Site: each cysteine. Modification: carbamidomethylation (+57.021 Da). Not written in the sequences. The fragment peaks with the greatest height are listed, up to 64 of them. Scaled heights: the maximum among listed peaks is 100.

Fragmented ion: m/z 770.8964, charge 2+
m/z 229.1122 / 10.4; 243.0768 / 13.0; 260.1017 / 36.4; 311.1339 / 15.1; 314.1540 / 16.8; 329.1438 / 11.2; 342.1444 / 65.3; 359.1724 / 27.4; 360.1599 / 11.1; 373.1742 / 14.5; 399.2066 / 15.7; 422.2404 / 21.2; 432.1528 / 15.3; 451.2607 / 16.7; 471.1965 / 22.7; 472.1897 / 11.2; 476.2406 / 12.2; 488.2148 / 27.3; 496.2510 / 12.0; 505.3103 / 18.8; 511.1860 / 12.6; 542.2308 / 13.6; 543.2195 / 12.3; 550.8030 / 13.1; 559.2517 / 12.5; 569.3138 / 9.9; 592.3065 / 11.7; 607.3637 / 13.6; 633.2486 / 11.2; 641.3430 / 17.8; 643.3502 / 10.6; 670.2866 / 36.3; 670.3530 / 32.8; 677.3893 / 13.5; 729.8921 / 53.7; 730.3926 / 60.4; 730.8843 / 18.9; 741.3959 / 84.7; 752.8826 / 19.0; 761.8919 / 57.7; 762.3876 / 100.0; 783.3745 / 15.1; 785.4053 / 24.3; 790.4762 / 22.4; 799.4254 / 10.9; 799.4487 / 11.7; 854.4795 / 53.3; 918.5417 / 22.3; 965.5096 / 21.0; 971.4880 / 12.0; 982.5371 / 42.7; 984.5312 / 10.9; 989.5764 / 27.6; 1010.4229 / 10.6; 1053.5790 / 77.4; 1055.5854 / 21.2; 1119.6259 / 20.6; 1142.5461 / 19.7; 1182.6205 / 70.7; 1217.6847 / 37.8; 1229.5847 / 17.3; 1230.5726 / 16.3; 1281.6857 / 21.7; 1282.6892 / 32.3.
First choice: QMVEAQLATFM[Oxidation]KK, 99%
Modified residues: oxidation on M11
Molecular formula: C67H113N17O20S2
Calculated monoisotopic mass: 1539.7789 Da
Error: -0.4 ppm
Share of listed intensity explained: 66%
Bonds covered: 9 of 12
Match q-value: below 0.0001
Species: Mus musculus
Observed mass: 1539.778 Da
Assignments: p-NH3++ 762.3876, y6+ 741.3959, y9+ 1053.5790, y10+ 1182.6205, b3-NH3+ 342.1444, p-H2O++ 761.8919, y7+ 854.4795, y8+ 982.5371, y11-CH4SO+ 1217.6847, b2+ 260.1017, b6-NH3+ 670.2866, y5+ 670.3530, y11+ 13C 1282.6892, y9-CH4SO+ 989.5764, b3+ 359.1724, b4+ 488.2148, b4-NH3+ 471.1965, y7-CH4SO+ 790.4762, y8-CH4SO+ 918.5417, y11+ 1281.6857, y3+ 422.2404, y8-NH3+ 965.5096, y4-CH4SO+ 505.3103, y11++ 641.3430, internal-EAQ-H2O 311.1339, b7-NH3+ 783.3745, b5-NH3+ 542.2308, b2-NH3+ 243.0768, b5+ 559.2517, internal-EAQ 329.1438, internal-MVE 360.1599, y4+ 569.3138
Another precursor seems to contribute: LAQSNGWGVMVSHR (2+, m/z 771.38): y3+ 399.2066, y7+ 785.4053, y8+ 971.4880, y10+ 1142.5461, y11+ 1229.5847

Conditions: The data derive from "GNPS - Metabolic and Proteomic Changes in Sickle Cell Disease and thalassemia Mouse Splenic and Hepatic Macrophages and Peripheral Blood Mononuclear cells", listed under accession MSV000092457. Organism(s): Mus musculus. Conditions of this sample: material: spleen macrophages; health: beta-thalassemia; genotype: Hbbth3/+ (heterozygous beta1/beta2 globin deletion). The protein sample was treated with trypsin for digestion. Instrument | timsTOF Pro 2.